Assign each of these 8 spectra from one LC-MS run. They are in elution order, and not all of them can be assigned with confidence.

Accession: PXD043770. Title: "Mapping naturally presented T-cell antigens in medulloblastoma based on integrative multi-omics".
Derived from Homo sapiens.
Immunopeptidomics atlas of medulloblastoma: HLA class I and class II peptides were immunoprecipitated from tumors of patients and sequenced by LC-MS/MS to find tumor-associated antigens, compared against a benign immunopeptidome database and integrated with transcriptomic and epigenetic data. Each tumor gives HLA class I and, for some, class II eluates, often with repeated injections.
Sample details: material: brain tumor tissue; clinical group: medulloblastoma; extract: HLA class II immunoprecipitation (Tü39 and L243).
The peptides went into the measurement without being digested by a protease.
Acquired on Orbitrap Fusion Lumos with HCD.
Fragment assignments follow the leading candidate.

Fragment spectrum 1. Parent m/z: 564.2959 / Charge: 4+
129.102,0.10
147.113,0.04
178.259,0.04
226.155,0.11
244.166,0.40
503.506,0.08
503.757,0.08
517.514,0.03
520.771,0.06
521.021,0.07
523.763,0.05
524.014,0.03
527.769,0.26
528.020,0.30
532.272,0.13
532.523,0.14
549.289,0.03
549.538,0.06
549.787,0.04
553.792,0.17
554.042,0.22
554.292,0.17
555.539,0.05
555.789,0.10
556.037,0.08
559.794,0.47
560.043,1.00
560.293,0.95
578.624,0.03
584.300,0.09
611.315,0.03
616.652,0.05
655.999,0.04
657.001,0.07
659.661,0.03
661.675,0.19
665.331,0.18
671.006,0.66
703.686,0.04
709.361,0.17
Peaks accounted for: none
Best match: unidentified

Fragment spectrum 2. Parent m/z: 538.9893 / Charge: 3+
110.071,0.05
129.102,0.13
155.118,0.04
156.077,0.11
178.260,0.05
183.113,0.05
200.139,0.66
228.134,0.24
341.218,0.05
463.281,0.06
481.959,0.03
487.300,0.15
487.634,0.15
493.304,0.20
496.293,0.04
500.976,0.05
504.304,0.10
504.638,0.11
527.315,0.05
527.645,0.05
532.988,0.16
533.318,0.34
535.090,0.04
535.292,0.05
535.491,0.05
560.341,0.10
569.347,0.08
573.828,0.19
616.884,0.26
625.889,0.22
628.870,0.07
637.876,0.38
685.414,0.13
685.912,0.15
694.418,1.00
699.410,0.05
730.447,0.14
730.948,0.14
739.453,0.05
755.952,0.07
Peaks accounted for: 156.077 (y1 +H) | 573.828 (y10^2+) | 637.876 (y11^2+ +K) | 694.418 (y12^2+ +I) | 463.281 (y12^3+) | 500.976 (y13^3+ +I) | 228.134 (b2 +NI) | 341.218 (b3 +I) | 730.447 (b13^2+) | 628.870 (y11-18^2+) | 685.414 (y12-18^2+) | 200.139 (a2) | 532.988 (parent-18^3+) | 533.318 (parent-17^3+) | 110.071 (imm(H)) | 685.912 (y12-18^2+ 13C) | 730.948 (b13^2+ 13C)
Best match: NIIKAAPRKRVPDH (0.90)
PTMs: none
Share of listed intensity explained: 65%
Backbone bonds with an ion: 5 of 13
Source protein: T-complex protein 1 subunit beta (CCT2, P78371)
Species: Homo sapiens

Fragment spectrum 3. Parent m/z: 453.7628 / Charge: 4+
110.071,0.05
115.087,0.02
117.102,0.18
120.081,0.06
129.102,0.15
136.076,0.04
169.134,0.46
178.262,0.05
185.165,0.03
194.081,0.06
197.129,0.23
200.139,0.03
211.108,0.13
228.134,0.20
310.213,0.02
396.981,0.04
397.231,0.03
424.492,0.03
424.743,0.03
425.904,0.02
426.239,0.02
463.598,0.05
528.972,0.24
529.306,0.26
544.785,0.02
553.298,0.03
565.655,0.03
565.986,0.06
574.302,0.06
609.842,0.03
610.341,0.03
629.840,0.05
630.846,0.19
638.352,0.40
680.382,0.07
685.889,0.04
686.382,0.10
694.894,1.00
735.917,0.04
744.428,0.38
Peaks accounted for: 553.298 (y9^2+) | 609.842 (y10^2+ +I) | 638.352 (y11^2+ +G) | 425.904 (y11^3+) | 694.894 (y12^2+ +I) | 463.598 (y12^3+) | 744.428 (y13^2+ +V) | 528.972 (y14^3+ +P) | 396.981 (y14^4+) | 228.134 (b2 +VQ) | 129.102 (y1-18) | 544.785 (y9-17^2+) | 629.840 (y11-17^2+) | 685.889 (y12-18^2+) | 686.382 (y12-17^2+) | 735.917 (y13-17^2+) | 211.108 (b2-17) | 200.139 (a2) | 169.134 (int(PV-28)) | 197.129 (int(PV)) | 310.213 (int(PVI)) | 397.231 (y14^4+ 13C) | 426.239 (y11^3+ 13C) | 529.306 (y14^3+ 13C) | 610.341 (y10^2+ 13C)
Best match: VQPVIGISQRVRMNSK (0.90)
PTMs: none
Share of listed intensity explained: 81%
Backbone bonds with an ion: 6 of 15
Source protein: Phosphoinositide-3-kinase-interacting protein 1 (PIK3IP1, Q96FE7)
Species: Homo sapiens

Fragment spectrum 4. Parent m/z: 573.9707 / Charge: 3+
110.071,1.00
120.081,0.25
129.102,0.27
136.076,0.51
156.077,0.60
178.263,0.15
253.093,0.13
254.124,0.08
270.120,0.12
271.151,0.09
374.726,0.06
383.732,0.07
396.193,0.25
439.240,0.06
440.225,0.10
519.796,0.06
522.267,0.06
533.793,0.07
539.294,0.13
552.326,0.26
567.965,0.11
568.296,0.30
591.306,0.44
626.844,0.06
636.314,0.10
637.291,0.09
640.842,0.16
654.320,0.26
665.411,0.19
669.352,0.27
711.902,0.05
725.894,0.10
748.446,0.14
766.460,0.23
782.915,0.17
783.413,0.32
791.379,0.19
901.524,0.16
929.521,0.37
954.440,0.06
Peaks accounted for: 156.077 (y1 +H) | 270.120 (y2 +N) | 440.225 (y4 +GL) | 539.294 (y5 +V) | 654.320 (y6 +D) | 791.379 (y7 +H) | 396.193 (y7^2+) | 954.440 (y8 +Y) | 271.151 (b2 +NR) | 439.240 (b4 +PA) | 552.326 (b5 +I) | 665.411 (b6 +L) | 766.460 (b7 +T) | 383.732 (b7^2+) | 929.521 (b8 +Y) | 533.793 (b9^2+ +H) | 591.306 (b10^2+ +D) | 640.842 (b11^2+ +V) | 669.352 (b12^2+ +G) | 725.894 (b13^2+ +L) | 782.915 (b14^2+ +N) | 253.093 (y2-17) | 522.267 (y5-17) | 636.314 (y6-18) | 637.291 (y6-17) | 254.124 (b2-17) | 748.446 (b7-18) | 374.726 (b7-18^2+) | 901.524 (a8) | 567.965 (parent-18^3+) | 568.296 (parent-17^3+) | 110.071 (imm(H)) | 136.076 (imm(Y)) | 783.413 (b14^2+ 13C)
Best match: NRPAILTYHDVGLNH (0.99)
PTMs: none
Share of listed intensity explained: 89%
Backbone bonds with an ion: 12 of 14
Source protein: Protein NDRG4 (NDRG4, Q9ULP0)
Species: Homo sapiens

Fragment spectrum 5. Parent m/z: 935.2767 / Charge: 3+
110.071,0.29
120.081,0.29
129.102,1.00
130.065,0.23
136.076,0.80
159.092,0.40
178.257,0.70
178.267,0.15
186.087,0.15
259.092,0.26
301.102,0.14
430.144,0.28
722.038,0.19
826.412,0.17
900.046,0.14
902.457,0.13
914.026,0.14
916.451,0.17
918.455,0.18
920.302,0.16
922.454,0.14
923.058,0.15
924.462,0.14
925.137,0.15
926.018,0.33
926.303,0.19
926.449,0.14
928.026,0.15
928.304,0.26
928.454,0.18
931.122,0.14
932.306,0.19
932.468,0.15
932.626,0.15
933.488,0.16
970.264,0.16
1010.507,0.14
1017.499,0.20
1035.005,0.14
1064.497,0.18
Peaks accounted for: none
Best match: unknown

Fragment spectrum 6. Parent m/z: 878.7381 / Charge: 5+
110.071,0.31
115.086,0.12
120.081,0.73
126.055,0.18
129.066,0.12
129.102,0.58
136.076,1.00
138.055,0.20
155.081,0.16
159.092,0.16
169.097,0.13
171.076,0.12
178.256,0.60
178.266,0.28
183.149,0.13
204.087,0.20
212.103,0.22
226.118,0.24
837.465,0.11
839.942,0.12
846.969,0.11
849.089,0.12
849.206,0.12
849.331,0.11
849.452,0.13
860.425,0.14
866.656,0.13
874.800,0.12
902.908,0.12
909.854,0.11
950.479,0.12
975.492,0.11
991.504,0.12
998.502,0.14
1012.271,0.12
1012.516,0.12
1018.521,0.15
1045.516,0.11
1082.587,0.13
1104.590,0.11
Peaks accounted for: none
Best match: no peptide assigned

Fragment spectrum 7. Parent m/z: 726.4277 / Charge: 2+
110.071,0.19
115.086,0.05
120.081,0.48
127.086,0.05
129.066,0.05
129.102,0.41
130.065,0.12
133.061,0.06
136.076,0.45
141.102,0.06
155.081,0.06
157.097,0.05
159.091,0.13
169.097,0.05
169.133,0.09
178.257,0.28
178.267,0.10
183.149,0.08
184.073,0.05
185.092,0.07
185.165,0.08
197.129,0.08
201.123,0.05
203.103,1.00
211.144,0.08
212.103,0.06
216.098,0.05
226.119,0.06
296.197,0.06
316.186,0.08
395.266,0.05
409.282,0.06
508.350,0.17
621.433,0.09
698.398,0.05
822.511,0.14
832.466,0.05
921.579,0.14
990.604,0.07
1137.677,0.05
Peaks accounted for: 203.103 (y2 +PS) | 316.186 (y3 +L) | 211.144 (b2 +LP) | 409.282 (b4 +VV) | 508.350 (b5 +V) | 621.433 (b6 +I) | 822.511 (b8 +SN) | 921.579 (b9 +V) | 185.092 (y2-18) | 990.604 (b10-18) | 183.149 (a2) | 296.197 (int(PVV)) | 395.266 (int(PVVV))
Best match: LPVVVISNVSQLPS (0.99)
PTMs: none
Share of listed intensity explained: 39%
Backbone bonds with an ion: 8 of 13
Source protein: Signal transducer and activator of transcription 1-alpha/beta (STAT1, P42224)
Species: Homo sapiens

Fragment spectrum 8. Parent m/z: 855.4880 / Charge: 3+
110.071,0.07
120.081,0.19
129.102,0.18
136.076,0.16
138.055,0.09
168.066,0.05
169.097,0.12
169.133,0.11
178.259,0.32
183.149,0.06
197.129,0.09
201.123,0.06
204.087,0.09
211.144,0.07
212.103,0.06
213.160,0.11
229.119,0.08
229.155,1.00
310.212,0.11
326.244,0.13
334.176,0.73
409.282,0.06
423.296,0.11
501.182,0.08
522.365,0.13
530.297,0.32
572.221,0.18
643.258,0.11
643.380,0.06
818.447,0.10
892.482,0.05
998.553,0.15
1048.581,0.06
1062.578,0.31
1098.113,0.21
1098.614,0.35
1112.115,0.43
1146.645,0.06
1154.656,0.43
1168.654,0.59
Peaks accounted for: 229.155 (y2 +PI) | 229.119 (b2 +EV) | 998.553 (b17^2+) | 1062.578 (b18^2+ +Q) | 1112.115 (b19^2+ +V) | 1168.654 (b20^2+ +L) | 211.144 (y2-18) | 423.296 (y4-18) | 201.123 (a2) | 310.212 (int(VLP)) | 120.081 (imm(F))
Best match: EVIFPERIPQTSRTVLEQVLPI (0.60); none of these (0.40)